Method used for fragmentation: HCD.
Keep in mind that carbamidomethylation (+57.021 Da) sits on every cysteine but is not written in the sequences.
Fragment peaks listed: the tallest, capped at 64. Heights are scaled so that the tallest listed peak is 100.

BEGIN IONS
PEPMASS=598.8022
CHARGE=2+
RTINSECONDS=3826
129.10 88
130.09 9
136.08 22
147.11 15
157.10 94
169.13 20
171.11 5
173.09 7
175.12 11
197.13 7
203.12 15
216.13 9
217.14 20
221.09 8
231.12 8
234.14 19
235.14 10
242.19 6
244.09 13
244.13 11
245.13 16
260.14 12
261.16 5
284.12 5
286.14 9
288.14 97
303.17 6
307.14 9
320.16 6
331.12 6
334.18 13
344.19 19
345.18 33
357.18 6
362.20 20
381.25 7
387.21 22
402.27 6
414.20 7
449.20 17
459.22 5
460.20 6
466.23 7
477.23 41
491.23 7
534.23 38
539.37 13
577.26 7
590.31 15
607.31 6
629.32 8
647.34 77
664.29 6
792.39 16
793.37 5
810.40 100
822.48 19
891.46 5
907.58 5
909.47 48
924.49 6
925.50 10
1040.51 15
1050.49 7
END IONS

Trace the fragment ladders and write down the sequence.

The 2+ precursor at m/z 598.8022 corresponds to a neutral mass of 1195.590 Da.

For the y series, read from the C-terminus and start from water plus a proton (19.018):
y1 147.11: +128.09 = K
y2 234.14: +87.03 = S
y3 362.20: +128.06 = Q
y4 477.23: +115.03 = D
y5 590.31: +113.08 = L/I
y6 647.34: +57.03 = G
y7 810.40: +163.06 = Y
y8 909.47: +99.07 = V
y9 1040.51: +131.04 = M
Step from the last y ion to MH+: 156.09 = a mass that would fit R, or G + V

The b series is read from the N-terminus and starts from a proton (1.007):
b ion 157.10: +156.09 = a mass that would fit R, or G + V
b ion 288.14: +131.04 = M
b ion 387.21: +99.07 = V
b ion 1050.49: +663.28 = residues left unassigned
MH+ minus water minus the last b ion: 128.10 = K

That gives {156.09}MVYGLDQSK; these steps do not settle the rest. L = Leu or Ile.

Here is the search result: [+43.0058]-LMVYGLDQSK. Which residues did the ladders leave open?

The gap of 156.09 is [+43.0058]-L, calculated 156.090.
The whole peptide comes to 1195.591 Da, against 1195.590 measured.

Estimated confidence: confident
Annotation:
- 129.10: a1
- 130.09: y1-NH3
- 136.08: imm(Y)
- 147.11: y1
- 157.10: b1
- 171.11: internal GL
- 203.12: internal MV-CO
- 216.13: y2-H2O
- 221.09: internal YG
- 231.12: internal MV
- 234.14: y2
- 244.09: internal DQ
- 260.14: a2
- 286.14: internal GLD
- 288.14: b2
- 320.16: internal VYG
- 331.12: internal DQS
- 334.18: internal YGL
- 344.19: y3-H2O
- 345.18: y3-NH3
- 357.18: internal LDQ
- 362.20: y3
- 387.21: b3
- 414.20: internal GLDQ
- 449.20: internal YGLD
- 459.22: y4-H2O
- 460.20: y4-NH3
- 477.23: y4
- 590.31: y5
- 629.32: y6-H2O
- 647.34: y6
- 792.39: y7-H2O
- 793.37: y7-NH3
- 810.40: y7
- 891.46: y8-H2O
- 909.47: y8
- 1040.51: y9
- 1050.49: b9